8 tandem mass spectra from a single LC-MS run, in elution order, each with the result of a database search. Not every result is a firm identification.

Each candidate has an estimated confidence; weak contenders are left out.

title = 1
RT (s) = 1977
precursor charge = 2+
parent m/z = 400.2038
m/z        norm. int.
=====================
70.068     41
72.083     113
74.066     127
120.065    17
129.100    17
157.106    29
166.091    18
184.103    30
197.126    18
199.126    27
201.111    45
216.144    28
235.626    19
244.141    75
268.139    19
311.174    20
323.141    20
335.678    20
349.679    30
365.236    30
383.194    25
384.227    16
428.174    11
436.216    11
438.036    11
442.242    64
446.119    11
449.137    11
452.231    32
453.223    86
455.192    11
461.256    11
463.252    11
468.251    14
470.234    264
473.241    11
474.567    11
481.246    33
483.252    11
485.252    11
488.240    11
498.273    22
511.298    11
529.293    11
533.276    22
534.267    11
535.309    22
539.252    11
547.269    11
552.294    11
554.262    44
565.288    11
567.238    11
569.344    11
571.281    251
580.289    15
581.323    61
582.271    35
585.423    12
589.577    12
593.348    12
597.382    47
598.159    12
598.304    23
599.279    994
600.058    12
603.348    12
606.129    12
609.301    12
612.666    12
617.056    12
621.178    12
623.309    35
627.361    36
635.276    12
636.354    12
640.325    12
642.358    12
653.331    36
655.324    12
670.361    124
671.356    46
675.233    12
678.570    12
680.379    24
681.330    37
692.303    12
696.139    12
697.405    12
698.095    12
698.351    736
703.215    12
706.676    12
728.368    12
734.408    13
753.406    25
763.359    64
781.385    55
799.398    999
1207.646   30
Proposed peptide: unassigned

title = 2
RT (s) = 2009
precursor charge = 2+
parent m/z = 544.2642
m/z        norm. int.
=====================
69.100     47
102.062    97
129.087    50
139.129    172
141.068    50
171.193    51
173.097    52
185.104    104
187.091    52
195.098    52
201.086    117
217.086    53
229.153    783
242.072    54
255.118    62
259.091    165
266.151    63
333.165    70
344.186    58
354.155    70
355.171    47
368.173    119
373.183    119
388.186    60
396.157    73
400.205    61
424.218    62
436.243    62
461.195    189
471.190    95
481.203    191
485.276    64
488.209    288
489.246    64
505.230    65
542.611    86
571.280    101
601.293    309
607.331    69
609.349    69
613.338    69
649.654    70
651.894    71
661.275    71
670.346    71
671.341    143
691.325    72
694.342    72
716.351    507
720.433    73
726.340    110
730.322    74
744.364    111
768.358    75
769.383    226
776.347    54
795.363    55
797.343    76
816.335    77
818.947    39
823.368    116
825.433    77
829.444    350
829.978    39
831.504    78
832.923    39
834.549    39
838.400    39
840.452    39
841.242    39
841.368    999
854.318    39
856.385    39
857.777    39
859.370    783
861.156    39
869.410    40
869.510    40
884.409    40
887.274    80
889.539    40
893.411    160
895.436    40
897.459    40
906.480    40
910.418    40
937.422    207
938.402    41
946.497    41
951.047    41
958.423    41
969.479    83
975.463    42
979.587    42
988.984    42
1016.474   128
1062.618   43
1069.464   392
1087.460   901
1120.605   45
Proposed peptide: EEIDRTDPL
Confidence in the match: 50%
Annotated peaks:
229.153 y2
259.091 b2
344.186 y3
355.171 internal DRT-H2O
373.183 internal DRT
488.209 internal DRTD
716.351 y6
726.340 b6-H2O
744.364 b6
829.444 y7
841.368 b7-H2O
859.370 b7
938.402 b8-H2O

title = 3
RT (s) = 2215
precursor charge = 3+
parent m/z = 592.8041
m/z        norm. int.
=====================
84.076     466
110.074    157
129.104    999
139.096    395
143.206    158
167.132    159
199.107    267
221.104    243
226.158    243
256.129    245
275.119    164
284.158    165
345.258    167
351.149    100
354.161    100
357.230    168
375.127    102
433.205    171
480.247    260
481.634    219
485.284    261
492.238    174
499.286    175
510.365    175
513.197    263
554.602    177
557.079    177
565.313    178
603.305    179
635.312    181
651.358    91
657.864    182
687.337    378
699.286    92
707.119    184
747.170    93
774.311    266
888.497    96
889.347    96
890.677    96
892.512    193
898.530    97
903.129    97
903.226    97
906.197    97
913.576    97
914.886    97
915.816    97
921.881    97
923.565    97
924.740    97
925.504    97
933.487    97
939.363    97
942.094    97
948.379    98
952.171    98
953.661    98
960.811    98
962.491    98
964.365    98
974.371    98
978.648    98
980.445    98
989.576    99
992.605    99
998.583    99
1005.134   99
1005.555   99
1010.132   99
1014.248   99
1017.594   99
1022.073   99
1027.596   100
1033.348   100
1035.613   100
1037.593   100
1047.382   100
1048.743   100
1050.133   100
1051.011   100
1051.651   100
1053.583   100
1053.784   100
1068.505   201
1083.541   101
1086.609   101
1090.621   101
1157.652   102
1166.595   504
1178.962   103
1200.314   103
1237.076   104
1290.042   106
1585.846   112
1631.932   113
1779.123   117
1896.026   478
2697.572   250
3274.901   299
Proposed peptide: unassigned

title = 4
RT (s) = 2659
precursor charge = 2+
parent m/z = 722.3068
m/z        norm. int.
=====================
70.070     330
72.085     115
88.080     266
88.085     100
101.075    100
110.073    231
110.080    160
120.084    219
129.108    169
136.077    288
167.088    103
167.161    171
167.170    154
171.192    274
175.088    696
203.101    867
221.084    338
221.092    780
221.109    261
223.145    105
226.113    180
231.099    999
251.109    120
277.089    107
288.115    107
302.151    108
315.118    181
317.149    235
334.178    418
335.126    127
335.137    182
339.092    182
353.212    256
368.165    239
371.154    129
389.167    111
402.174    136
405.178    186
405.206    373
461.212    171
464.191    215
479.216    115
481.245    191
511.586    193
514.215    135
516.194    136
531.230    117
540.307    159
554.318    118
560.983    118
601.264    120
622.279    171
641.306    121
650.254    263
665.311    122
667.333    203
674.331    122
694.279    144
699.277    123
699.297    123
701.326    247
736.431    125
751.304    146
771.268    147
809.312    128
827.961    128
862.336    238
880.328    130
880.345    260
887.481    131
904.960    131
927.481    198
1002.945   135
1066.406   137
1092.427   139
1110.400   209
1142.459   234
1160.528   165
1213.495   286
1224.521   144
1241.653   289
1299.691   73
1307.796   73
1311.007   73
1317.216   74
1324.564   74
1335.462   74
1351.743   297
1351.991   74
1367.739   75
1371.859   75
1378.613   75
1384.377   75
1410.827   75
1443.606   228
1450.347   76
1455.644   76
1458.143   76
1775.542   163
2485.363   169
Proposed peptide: unknown

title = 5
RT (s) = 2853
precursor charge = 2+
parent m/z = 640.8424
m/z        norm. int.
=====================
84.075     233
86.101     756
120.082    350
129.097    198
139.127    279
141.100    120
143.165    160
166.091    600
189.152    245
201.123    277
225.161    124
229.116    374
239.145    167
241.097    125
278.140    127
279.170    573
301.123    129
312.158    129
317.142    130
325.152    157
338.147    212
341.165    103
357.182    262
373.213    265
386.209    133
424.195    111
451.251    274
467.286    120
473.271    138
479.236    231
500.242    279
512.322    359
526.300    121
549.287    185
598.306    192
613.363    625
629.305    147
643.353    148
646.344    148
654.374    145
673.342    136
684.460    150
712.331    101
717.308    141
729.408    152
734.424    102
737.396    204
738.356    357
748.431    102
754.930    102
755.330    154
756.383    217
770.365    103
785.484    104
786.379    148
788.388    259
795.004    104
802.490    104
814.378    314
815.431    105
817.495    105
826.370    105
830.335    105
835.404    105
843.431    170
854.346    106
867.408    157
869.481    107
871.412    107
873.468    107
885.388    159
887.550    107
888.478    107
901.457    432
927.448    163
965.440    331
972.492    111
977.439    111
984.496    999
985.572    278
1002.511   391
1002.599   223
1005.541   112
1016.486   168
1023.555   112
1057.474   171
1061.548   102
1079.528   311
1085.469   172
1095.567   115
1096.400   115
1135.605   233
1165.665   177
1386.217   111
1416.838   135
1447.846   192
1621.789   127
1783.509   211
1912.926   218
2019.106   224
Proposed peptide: VEQKTSDLTLF
Confidence in the match: 95%
Calculated mass: 1279.6660 Da
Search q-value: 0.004
Annotated peaks:
120.082 F immonium
201.123 a2
229.116 b2
279.170 y2
357.182 b3
549.287 b10-H2O²⁺
673.342 b6
770.365 b7-H2O
788.388 b7
873.468 a8
901.457 b8
984.496 b9-H2O
1002.511 b9

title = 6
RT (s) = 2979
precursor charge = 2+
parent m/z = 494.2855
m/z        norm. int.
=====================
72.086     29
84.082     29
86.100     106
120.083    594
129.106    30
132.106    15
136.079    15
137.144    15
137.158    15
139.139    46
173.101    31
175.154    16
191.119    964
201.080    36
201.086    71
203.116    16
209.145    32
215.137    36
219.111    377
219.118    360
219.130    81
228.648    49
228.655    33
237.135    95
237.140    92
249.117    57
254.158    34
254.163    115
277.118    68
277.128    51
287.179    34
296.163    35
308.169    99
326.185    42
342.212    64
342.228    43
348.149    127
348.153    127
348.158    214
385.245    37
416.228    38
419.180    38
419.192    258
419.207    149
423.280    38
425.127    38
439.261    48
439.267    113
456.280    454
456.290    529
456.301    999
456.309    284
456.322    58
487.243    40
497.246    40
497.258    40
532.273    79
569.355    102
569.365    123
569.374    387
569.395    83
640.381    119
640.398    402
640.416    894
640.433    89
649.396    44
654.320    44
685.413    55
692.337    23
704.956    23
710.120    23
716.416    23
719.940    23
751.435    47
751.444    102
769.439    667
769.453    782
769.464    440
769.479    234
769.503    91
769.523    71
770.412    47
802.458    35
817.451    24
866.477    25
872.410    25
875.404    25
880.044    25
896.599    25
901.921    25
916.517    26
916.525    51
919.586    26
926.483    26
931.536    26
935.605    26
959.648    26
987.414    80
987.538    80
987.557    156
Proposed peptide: AFEAIPRAL
Confidence in the match: 95%
Calculated mass: 986.5549 Da
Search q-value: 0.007
Annotated peaks:
191.119 a2
201.086 internal EA
219.111 b2
228.648 y4²⁺
254.158 internal PR
277.118 internal FE
342.212 y3-NH3
348.153 b3
419.192 b4
439.267 y4-NH3
456.290 y4
532.273 b5
569.374 y5
640.416 y6
751.444 y7-H2O
769.453 y7
916.525 y8
987.557 p

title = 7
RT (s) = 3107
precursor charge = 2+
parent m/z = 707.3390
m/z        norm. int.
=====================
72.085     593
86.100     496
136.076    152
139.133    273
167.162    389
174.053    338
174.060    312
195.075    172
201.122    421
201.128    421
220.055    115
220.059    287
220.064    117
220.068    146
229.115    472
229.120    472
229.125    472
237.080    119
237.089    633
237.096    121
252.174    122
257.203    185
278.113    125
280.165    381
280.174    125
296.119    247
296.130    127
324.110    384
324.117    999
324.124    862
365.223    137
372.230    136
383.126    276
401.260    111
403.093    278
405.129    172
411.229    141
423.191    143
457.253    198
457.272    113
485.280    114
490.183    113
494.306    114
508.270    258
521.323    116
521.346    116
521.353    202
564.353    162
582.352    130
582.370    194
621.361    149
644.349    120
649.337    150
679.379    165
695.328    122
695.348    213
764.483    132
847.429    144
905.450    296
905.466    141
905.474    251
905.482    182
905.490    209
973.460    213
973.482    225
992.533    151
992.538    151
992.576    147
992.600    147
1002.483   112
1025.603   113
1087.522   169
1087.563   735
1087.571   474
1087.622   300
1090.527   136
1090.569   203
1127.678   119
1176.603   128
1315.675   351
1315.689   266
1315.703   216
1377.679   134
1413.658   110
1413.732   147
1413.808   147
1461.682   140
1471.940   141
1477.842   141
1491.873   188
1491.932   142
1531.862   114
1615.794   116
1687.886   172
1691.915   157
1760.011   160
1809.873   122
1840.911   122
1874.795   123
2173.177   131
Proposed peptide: no reliable match

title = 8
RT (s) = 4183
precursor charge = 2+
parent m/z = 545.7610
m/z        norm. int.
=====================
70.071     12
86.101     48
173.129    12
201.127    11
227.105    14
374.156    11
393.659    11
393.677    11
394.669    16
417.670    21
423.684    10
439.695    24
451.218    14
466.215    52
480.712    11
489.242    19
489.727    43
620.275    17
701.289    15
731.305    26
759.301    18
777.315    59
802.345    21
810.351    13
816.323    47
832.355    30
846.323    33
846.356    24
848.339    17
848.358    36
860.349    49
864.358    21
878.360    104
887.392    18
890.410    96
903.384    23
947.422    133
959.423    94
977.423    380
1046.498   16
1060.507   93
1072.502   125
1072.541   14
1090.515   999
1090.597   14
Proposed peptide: unknown

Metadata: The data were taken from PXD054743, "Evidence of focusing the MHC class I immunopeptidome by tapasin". Taxonomy: Homo sapiens. The study asks whether the peptide-editing chaperone tapasin focuses the MHC class I peptide repertoire toward high-affinity ligands. MHC class I peptides were eluted from 721.220 cells engineered to express tapasin and one of three closely related allomorphs: HLA-B*44:02 (tapasin dependent), HLA-B*44:05 (tapasin independent) or HLA-B*44:05 W147A (tapasin dependent). The peptides of each line were fractionated into pools and analysed by mass spectrometry. Sample conditions: strain: LCL 721.220; material: B-lymphoblast cell line; genotype: HLA-B*44:05 with tapasin; extract: MHC class I immunoaffinity purified peptides, acid eluted; fraction: 2. The peptides were analyzed without enzymatic digestion. What were the spectra measured on? TripleTOF 5600.